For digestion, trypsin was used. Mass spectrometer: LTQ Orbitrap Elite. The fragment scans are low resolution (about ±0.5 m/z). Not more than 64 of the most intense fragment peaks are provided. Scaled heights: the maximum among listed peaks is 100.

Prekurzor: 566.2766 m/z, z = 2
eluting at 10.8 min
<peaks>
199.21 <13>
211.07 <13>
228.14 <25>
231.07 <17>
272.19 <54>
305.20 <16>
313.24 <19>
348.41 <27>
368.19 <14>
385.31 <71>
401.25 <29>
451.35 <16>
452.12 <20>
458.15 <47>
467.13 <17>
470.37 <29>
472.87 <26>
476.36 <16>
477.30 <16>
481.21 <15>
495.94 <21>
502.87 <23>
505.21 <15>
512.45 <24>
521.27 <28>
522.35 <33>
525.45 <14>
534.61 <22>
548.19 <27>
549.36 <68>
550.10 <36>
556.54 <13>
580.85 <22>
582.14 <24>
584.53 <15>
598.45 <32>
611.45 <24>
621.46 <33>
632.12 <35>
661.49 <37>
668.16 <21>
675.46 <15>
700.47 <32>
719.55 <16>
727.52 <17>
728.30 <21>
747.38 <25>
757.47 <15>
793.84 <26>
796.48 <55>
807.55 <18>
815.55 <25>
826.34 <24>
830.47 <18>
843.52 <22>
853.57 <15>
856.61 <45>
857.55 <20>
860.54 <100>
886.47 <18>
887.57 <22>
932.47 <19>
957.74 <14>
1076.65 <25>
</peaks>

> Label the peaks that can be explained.
272.19: y(2) | 385.31: y(3) | 598.45: y(5) | 727.52: y(6) | 747.38: b(6) | 843.52: b(7)-NH3 | 856.61: y(7) | 857.55: y(7) isotope | 860.54: b(7)

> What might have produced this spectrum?
M(ox)QEENVIPR [high]

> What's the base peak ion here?
Ion b(7) is the peak at m/z 860.54: the first 7 residues (MQEENVI), charge 1+.